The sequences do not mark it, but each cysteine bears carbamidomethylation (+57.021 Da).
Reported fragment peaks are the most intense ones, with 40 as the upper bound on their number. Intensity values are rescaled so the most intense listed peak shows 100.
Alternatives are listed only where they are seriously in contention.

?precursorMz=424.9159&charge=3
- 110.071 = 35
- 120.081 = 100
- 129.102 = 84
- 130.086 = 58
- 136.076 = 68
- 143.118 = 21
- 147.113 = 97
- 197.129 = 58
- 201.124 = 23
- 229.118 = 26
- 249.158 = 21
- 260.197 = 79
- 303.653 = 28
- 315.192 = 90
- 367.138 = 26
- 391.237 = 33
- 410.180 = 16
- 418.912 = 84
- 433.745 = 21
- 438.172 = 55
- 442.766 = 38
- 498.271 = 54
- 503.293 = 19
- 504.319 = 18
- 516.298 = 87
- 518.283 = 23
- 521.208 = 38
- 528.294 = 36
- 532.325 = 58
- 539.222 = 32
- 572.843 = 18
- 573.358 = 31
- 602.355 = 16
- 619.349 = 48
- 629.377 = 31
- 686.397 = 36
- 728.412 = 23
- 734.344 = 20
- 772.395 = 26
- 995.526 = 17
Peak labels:
| m/z | ion |
|---|---|
| 147.113 | y1 |
| 260.197 | y2 |
| 518.283 | y4 |
| 728.412 | y6 |
| 442.766 | y7^2 |
| 516.298 | y8^2 |
| 572.843 | y9^2 |
| 129.102 | y1-H2O |
| 130.086 | y1-NH3 |
| 528.294 | b4-NH3 |
| 433.745 | b7-H2O^2 |
| 995.526 | b8-H2O |
| 498.271 | b8-H2O^2 |
| 418.912 | precursor-H2O^3 |
| 120.081 | imm(F) |
Candidate: QLFRPIEELK (confidence 0.99)
Elemental formula: C59H97N15O16
Share of listed intensity explained: 48%
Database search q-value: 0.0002
Protein match: Nucleotide exchange factor SIL1 (Sil1, Q9EPK6)
Location: 163-172
Stretches of unproven order: P5-I6

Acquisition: Organism of origin: Mus musculus. Experimental condition: material: primary myoblasts; genotype: floxed control (Tnf flox); time: 2 days differentiation; extract: cytoplasmic protein fraction. Protease: trypsin. Acquisition details: instrument Orbitrap Exploris 480, fragmentation HCD.